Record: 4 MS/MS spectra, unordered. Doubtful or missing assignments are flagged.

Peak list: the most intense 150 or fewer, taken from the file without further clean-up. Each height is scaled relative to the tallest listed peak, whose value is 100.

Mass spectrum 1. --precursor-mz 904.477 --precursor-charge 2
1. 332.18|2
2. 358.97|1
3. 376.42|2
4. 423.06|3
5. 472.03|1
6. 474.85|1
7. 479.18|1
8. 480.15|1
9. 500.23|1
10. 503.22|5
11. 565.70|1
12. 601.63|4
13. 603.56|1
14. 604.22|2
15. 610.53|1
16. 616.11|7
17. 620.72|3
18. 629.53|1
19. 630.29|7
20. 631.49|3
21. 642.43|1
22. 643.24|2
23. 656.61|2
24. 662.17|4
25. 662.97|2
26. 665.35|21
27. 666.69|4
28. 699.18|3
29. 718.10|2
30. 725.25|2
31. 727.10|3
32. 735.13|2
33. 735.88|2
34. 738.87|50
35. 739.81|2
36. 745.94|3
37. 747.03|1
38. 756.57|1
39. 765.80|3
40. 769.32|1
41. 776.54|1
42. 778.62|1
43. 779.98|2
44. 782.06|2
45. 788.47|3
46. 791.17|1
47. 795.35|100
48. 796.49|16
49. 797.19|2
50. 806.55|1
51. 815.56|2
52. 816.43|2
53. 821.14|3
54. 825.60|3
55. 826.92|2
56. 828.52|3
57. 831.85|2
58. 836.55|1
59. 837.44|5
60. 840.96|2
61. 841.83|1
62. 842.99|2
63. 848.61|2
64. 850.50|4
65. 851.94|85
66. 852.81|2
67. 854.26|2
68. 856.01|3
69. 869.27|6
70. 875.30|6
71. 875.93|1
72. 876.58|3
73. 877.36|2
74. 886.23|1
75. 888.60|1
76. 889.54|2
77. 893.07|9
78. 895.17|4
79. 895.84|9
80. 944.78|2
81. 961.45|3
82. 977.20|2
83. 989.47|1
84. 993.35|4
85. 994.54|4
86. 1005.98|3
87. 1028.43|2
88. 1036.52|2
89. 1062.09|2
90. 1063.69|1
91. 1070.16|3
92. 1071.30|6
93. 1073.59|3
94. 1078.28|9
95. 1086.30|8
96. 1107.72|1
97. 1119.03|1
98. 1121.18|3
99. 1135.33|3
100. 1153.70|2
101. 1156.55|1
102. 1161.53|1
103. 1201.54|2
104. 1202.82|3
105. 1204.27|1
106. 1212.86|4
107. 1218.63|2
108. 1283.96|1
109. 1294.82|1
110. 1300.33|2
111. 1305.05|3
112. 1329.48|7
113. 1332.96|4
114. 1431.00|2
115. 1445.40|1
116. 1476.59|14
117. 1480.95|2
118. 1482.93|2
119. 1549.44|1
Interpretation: no confident match

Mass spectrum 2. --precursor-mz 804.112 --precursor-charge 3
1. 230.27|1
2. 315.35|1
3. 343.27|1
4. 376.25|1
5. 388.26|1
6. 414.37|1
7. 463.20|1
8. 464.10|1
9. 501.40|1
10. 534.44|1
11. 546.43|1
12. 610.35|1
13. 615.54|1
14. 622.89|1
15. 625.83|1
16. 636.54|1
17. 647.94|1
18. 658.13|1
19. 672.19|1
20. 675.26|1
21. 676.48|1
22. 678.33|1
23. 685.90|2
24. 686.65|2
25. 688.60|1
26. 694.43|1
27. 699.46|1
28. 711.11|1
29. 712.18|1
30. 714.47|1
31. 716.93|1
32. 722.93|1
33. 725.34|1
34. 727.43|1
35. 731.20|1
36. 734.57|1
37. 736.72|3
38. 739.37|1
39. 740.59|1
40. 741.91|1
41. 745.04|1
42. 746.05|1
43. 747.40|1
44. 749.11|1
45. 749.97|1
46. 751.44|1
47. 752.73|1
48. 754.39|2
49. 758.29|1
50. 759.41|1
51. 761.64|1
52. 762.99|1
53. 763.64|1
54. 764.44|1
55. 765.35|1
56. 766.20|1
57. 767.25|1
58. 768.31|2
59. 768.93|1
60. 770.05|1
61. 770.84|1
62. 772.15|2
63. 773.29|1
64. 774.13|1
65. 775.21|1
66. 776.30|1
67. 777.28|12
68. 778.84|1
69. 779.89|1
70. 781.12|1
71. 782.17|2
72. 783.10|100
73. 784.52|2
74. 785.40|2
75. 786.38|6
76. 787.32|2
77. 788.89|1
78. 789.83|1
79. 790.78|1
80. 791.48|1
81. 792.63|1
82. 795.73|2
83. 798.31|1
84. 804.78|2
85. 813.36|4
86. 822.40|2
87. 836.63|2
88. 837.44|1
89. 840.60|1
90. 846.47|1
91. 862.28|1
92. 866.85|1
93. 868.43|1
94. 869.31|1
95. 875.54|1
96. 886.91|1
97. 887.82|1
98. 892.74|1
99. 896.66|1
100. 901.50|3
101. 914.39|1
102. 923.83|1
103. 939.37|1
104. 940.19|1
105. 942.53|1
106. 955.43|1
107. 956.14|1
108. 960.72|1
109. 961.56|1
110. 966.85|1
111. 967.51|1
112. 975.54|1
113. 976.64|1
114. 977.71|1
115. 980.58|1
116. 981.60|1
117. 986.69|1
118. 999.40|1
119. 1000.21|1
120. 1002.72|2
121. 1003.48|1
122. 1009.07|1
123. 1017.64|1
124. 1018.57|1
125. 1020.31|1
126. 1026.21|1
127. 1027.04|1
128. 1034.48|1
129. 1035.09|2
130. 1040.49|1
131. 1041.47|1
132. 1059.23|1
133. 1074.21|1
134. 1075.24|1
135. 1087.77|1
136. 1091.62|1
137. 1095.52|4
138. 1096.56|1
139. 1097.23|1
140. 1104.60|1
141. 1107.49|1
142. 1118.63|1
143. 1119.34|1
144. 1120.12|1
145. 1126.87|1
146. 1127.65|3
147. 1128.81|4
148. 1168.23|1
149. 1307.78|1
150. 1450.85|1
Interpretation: unknown

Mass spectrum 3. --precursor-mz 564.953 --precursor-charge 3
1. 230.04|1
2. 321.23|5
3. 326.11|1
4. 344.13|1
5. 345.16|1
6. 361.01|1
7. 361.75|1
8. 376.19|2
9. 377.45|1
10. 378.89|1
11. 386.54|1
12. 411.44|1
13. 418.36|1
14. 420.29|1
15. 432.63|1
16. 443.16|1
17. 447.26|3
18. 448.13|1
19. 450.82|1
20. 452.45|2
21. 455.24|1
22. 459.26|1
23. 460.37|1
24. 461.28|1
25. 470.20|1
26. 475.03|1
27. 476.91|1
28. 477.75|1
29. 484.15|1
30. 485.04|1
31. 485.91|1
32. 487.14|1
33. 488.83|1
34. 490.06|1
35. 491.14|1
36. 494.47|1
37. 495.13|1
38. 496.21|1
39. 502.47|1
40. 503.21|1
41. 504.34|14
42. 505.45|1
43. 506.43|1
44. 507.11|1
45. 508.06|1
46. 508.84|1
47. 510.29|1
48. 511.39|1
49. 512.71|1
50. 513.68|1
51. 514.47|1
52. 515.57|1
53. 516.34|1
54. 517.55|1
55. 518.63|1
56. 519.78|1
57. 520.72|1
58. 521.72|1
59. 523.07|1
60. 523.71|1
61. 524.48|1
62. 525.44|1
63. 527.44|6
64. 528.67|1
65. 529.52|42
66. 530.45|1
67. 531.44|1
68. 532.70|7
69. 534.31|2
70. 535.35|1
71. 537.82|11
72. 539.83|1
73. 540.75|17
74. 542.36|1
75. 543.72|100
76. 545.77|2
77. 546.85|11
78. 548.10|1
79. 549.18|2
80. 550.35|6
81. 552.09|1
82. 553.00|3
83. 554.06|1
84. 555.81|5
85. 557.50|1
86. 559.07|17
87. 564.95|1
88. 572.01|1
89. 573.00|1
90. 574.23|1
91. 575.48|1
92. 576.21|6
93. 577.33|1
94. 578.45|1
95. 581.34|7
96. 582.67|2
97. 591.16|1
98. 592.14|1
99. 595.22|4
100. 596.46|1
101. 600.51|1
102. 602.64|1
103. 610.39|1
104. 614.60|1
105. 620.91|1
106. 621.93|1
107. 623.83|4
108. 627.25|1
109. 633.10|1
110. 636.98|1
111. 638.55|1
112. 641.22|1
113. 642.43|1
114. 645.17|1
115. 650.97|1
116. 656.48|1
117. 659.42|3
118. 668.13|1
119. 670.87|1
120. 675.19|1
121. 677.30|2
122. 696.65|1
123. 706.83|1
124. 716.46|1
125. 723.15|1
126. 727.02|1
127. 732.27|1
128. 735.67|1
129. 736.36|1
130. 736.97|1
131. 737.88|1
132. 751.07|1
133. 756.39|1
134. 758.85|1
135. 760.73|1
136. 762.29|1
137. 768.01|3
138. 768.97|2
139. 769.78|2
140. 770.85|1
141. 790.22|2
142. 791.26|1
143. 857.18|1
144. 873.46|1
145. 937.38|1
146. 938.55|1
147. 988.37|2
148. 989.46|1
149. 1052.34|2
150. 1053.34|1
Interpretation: [TMT6plex]-AC[Carbamidomethyl]DTLM[Oxidation]DHGAK[TMT6plex] [confident]
Assignments:
504.34,y3+
576.21,b3+
550.35,y8-H2O++
321.23,y4++
623.83,b9++
595.22,b8++
447.26,y2+
659.42,b10++
376.19,y1+
790.22,b5+
452.45,y6++
1052.34,b7+
577.33,b3+ M+1
1053.34,b7+ M+1
505.45,y3+ M+1
791.26,b5+ M+1
448.13,y2+ M+1

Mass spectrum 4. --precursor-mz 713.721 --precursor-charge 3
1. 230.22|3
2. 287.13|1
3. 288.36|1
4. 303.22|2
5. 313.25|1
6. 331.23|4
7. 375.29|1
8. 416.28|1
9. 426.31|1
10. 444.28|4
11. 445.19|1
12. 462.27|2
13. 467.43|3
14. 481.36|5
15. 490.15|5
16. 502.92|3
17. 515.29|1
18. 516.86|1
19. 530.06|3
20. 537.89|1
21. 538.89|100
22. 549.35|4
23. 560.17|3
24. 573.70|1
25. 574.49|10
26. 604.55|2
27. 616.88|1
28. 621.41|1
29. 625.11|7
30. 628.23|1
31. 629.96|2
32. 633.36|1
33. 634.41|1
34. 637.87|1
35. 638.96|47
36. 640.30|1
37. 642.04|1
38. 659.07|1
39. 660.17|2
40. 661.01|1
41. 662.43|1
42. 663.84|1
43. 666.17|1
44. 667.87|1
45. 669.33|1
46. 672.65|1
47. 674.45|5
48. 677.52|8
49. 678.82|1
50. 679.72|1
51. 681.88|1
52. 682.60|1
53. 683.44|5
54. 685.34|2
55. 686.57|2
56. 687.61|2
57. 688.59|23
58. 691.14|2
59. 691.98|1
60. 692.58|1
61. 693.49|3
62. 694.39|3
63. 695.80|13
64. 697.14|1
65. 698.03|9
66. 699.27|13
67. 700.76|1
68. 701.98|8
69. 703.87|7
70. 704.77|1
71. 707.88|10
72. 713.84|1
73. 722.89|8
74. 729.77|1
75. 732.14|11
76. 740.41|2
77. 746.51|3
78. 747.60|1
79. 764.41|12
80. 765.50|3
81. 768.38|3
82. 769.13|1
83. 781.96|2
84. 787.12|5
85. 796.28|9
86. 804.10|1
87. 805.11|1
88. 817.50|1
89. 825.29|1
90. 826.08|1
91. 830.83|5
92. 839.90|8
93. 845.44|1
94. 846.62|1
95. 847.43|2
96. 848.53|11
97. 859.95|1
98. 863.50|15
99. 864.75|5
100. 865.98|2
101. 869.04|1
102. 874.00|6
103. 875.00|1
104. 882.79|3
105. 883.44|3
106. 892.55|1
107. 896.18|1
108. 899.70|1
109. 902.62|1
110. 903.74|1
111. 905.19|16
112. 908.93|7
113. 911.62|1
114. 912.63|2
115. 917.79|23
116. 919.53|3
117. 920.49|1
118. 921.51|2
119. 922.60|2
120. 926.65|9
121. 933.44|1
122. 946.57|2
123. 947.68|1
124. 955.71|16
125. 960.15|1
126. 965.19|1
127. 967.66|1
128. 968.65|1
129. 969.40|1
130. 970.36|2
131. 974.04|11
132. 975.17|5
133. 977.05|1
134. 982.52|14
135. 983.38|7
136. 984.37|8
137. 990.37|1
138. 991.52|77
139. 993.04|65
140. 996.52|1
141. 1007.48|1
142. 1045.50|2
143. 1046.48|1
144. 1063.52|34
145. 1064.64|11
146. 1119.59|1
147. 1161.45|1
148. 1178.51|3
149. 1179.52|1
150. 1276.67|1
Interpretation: [TMT6plex]-TLC[Carbamidomethyl]K[TMT6plex]DAEVSQSSSIR [confident]
Assignments:
538.89,b5++
638.96,b7++
1063.52,y10+
688.59,b8++
905.19,y14++
863.50,y8+
764.41,y7+
732.14,b9++
1064.64,y10+ M+1
974.04,b14-H2O++
848.53,y13++
574.49,b6++
707.88,p-H2O+++
796.28,b10++
926.65,b13++
677.52,y6+
481.36,b4++
549.35,y5+
331.23,b1+
768.38,y12++
1178.51,y11+
765.50,y7+ M+1
462.27,y4+
1179.52,y11+ M+1

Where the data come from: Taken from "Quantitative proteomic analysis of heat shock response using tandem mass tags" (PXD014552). The sample was prepared from Saccharomyces cerevisiae. Yeast proteome changes during the heat shock response were quantified with TMT 2-plex labelling to assess the precision of peptide-level quantitation using multinotch MS3. Each labelled mix combines two conditions, was fractionated by basic-pH reversed-phase chromatography, and was analysed as a series of fractions; three such experiments were run. Low-resolution MS/MS; allow 0.5 m/z on fragment masses.